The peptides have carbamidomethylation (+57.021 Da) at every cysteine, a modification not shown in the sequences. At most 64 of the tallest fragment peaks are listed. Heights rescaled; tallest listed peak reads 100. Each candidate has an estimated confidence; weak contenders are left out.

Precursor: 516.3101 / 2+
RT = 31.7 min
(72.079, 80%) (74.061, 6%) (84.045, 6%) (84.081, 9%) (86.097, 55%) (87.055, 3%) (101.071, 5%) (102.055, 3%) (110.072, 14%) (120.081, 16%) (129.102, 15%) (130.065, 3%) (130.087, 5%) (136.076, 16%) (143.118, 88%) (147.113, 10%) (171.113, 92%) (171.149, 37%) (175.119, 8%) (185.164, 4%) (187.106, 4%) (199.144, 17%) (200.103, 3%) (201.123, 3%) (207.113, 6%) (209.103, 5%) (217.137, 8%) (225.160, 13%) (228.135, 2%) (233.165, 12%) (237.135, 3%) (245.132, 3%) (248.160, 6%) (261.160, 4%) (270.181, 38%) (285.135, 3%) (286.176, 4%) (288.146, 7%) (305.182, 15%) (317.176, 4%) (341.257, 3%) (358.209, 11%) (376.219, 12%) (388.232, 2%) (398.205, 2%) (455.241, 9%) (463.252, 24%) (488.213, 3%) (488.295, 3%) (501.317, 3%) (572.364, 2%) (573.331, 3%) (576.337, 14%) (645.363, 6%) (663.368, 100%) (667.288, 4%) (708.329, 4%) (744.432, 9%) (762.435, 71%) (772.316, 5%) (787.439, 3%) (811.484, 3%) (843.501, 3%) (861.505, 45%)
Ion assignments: {"imm V": 72.079, "imm T": 74.061, "imm K-NH3": 84.081, "imm L/I": 86.097, "y(1)-H2O+": 129.102, "y(1)-NH3+": 130.087, "a(2)+": 143.118, "y(1)+": 147.113, "b(2)+": 171.113, "VV-CO internal": 171.149, "VS internal": 187.106, "VV internal": 199.144, "SL internal": 201.123, "y(2)+": 248.160, "b(3)+": 270.181, "VVS internal": 286.176, "y(3)+": 305.182, "y(4)-H2O+": 358.209, "y(4)+": 376.219, "y(5)+": 463.252, "y(6)+": 576.337, "y(7)-H2O+": 645.363, "y(7)+": 663.368, "y(8)-H2O+": 744.432, "y(8)+": 762.435, "y(9)-H2O+": 843.501, "y(9)+": 861.505}
Top candidate: AVVVSLSAGTK
Certainty: firm
Other contenders: n/a
Precursor mass error: +3.3 ppm | Backbone bonds with an ion: 9 of 10 | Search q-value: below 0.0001 | From protein: Uncharacterized protein (SMACR_05305, A0A8S8ZWL5) | Residues: 237-247 | Neutral mass: 1030.606 Da | Order not shown by the fragments: A1-V2

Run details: Sampled organism(s): Sordaria macrospora. Experimental condition: strain: R19027 (wild type); genotype: wild type; genome: PRJNA391581; material: mycelium; time: 7 days; medium: BMM liquid medium; method: trypsin digestion, pH 8. Proteolysis was carried out with trypsin.